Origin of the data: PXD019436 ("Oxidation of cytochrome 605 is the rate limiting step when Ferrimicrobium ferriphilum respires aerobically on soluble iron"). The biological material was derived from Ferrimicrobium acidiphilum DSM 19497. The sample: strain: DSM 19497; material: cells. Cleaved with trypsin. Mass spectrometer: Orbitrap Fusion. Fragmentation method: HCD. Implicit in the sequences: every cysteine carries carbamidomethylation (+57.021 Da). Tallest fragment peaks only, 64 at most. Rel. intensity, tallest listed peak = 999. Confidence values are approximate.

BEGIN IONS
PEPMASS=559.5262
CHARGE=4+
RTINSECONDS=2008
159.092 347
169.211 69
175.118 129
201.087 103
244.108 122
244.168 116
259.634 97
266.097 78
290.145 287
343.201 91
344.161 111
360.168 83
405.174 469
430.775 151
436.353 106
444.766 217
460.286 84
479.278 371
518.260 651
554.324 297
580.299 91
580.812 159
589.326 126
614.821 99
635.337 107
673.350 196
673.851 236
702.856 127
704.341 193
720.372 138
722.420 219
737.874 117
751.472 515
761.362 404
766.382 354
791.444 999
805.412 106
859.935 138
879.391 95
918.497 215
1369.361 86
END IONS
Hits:
1) VKDPVIHSPEGWEGWIDDR (confident, 99%)
Mods: none
Theoretical neutral mass: 2234.0756 Da
Intensity explained: 44%
Backbone bonds with an ion: 8 of 18
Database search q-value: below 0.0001
Source protein: TIGR04255 family protein (FEAC_19990, A0A0D8FTL0)
Species: Ferrimicrobium acidiphilum
Order not shown by the fragments: V1-D3, P4-W12
Peaks accounted for:
m/z 175.118: y1
m/z 290.145: y2
m/z 405.174: y3
m/z 518.260: y4
m/z 259.634: y4^2
m/z 704.341: y5
m/z 761.362: y6
m/z 343.201: b3
m/z 673.350: b12^2
m/z 737.874: b13^2
m/z 766.382: b14^2
m/z 344.161: y5-NH3^2
m/z 244.108: GW internal
m/z 159.092: imm(W)
m/z 673.851: b12^2 isotope